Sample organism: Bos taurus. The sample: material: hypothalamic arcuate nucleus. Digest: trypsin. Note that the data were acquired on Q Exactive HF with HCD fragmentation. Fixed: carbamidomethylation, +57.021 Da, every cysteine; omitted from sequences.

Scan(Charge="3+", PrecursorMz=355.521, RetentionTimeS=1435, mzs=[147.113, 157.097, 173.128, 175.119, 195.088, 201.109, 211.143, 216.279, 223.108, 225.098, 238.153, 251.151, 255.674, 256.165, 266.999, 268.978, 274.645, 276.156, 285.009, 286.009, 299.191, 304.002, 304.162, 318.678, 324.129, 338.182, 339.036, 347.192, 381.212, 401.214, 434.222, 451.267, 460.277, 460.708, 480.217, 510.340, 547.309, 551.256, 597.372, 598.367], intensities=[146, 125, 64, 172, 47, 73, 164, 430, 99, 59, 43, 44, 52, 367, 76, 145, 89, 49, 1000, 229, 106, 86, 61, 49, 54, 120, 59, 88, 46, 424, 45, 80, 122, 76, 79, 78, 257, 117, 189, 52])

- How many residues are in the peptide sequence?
  Peptide length = 9 residues.

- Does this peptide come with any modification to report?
  No, there is none to report.

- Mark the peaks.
  175.119 -> y1, 304.162 -> y2, 401.214 -> y3, 201.109 -> y3^2, 480.217 -> b4, 551.256 -> b5

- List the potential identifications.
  {"LNHDALPER": "high"}